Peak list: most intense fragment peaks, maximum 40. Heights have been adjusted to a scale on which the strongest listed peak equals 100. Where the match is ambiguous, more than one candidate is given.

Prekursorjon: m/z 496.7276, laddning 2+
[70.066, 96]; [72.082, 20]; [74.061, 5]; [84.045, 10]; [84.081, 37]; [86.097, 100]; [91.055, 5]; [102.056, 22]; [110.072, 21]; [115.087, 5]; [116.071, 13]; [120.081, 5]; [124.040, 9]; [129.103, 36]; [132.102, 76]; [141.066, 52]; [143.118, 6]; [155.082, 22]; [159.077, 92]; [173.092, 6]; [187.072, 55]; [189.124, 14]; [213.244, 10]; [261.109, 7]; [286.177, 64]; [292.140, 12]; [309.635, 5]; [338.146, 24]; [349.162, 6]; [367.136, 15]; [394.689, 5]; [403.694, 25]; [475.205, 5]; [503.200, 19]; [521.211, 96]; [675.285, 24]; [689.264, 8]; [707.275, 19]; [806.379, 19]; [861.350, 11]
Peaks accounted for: imm L/I (86.097) | internal PGHGGD (521.211) | imm P (70.066) | a2 (159.077) | y1 (132.102) | y3 (286.177) | b2 (187.072) | y9^2 (403.694) | imm E (102.056) | internal PG (155.082) | imm H (110.072) | b8 (707.275) | y9 (806.379) | internal HGGD (367.136) | y2 (189.124) | internal PGH (292.140) | b10 (861.350) | imm E-18 (84.045) | b8-18 (689.264) | internal PGHG (349.162) | y9-18^2 (394.689)
Suggested sequence: GEPGHGGDPGL
How sure: highly likely
Other possibilities: none
Modifications: none
Theoretical neutral mass: 991.4359 Da
Intensity explained: 73%
Backbone bonds with an ion: 4 of 10
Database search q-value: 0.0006
Protein: Filamin-A (FLNA, P21333)
Protein positions: 2421-2431
Organism: Homo sapiens
Residues the ladder does not order: G1-E2, P3-D8

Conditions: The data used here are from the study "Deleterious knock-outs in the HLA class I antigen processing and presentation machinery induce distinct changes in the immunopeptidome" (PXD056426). In terms of species, the sample is from Homo sapiens. Sample details: strain: HAP1; material: cultured cells; extract: HLA class I immunopeptides (W6/32 immunoprecipitation). No protease was used to prepare these peptides. Setup: Q Exactive HF, HCD.